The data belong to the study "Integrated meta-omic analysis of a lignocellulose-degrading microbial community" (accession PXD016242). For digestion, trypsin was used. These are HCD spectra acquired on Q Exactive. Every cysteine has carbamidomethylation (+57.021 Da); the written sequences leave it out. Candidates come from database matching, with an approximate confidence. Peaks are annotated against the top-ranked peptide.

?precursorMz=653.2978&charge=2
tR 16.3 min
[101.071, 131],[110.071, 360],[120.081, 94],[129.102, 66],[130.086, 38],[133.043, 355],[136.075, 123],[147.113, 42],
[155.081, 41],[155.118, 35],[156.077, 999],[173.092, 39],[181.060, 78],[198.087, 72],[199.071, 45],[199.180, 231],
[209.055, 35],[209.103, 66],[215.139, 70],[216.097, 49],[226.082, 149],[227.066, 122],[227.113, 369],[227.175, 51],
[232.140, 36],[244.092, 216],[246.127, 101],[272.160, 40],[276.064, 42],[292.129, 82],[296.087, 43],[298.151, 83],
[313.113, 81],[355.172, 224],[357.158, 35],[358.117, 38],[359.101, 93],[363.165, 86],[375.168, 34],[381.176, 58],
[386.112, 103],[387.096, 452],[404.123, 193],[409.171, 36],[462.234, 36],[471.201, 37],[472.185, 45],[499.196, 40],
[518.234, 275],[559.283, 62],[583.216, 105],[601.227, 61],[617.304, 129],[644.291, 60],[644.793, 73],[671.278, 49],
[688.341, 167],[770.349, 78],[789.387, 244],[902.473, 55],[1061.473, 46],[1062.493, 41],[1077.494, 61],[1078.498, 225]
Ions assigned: y(1) +H = 156.077 | y(2) +A = 227.113 | y(3) +A = 298.151 | y(4) +G = 355.172 | y(5) +Y = 518.234 | y(6) +V = 617.304 | y(7) +A = 688.341 | y(8) +T = 789.387 | y(9) +I = 902.473 | y(10) +C = 1062.493 | b(2) +QD = 244.092 | b(3) +C = 404.123 | y(2)-H2O = 209.103 | b(2)-H2O = 226.082 | b(2)-NH3 = 227.066 | b(3)-H2O = 386.112 | b(3)-NH3 = 387.096 | b(4)-H2O = 499.196 | b(5)-NH3 = 601.227 | b(6)-H2O = 671.278 | b(7)-H2O = 770.349 | b(10)-H2O = 1061.473 | a(1) = 101.071 | a(2) = 216.097 | p-H2O^2 = 644.291 | int(TA-H2O) = 155.081 | int(TA) = 173.092 | int(IT) = 215.139 | int(TAV) = 272.160 | int(DC) = 276.064 | int(YGA) = 292.129 | int(CIT-H2O) = 357.158 | int(YGAA) = 363.165 | int(CIT) = 375.168 | imm(H) = 110.071 | imm(C(cam)) = 133.043 | imm(Y) = 136.075 | p-H2O^2 13C = 644.793
Best candidate: QDCITAVYGAAH
P(correct): 99%
Modified residues: only the fixed ones; Precursor error: -0.7 ppm; Bonds covered: 10 of 11; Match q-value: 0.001; From protein: Pyrophosphate--fructose 6-phosphate 1-phosphotransferase (pfp, A3DCA6); Precursor neutral mass: 1304.581 Da; Termini: one end was not made by the enzyme